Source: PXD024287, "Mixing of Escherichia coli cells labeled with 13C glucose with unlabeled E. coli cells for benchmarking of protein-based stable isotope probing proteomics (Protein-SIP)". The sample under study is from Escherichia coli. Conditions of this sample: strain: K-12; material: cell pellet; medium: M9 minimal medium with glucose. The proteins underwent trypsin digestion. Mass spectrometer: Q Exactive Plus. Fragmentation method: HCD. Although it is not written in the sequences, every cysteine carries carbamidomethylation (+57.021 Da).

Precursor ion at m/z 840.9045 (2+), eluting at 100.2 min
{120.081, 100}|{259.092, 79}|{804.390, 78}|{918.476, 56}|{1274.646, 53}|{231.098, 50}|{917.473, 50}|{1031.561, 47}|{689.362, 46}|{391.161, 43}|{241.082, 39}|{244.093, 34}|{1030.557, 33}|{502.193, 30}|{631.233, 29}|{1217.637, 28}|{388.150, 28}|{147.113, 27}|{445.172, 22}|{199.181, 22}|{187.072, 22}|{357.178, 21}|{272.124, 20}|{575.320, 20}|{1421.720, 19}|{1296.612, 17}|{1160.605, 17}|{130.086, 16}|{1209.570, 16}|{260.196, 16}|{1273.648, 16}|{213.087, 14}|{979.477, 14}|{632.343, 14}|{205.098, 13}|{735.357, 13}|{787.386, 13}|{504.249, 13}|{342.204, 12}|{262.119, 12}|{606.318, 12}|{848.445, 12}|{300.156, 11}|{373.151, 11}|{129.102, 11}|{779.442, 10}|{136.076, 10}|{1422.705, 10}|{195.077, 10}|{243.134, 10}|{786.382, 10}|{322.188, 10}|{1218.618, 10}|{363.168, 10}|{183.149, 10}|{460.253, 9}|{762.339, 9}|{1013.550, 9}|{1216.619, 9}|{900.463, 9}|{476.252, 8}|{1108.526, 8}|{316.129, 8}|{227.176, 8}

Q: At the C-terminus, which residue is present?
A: Arginine, i.e. R.

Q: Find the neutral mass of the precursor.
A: The neutral mass is 1679.794 Da, from (m/z − 1.00728) × 2.

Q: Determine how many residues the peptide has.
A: 14 residues long.

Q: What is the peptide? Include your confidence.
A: VGDLSTEMIEHFFR [secure, 99%]

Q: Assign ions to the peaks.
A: 120.081 = imm. F, 272.124 = b3, 1296.612 = y10, 1209.570 = y9, 979.477 = y7, 735.357 = y5, 606.318 = y4, 848.445 = y6, 129.102 = a2, 322.188 = y2, 1108.526 = y8

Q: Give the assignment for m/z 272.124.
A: The signal at m/z 272.124 is annotated b3: the first 3 residues (VGD), charge 1+.